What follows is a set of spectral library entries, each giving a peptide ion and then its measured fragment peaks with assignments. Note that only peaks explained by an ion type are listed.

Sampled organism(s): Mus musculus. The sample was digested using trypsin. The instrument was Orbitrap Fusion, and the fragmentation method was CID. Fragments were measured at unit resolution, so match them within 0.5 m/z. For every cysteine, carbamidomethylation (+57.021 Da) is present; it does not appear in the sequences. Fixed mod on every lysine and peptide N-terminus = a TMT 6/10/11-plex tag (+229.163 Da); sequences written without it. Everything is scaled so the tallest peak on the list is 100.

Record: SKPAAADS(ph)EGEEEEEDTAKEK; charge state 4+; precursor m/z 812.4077
-----
788.1 <100> p-H3PO4^4
550.6 <9> b7^2
584.9 <6> b8-H3PO4^2
1058.1 <6> b16-H3PO4^2
517.8 <6> y5^2
1025.8 <4> y14-H3PO4^2
1107.0 <3> b16^2
1074.3 <3> y14^2
649.4 <3> b9-H3PO4^2
492.9 <2> b6^2
-----
Confidence: 95%

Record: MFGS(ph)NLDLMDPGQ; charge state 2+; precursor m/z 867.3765
-----
1433.6 <100> b10
1318.6 <95> b9
301.1 <43> y3
416.1 <43> y4
1187.5 <18> b8
1434.7 <14> b10+i
1074.4 <11> b7
959.4 <9> b6
660.4 <9> y6
1335.6 <8> b10-H3PO4
858.3 <6> p-H2O^2
775.4 <4> y7
417.0 <4> y4+i
1416.6 <3> b10-NH3
-----
Confidence: 99%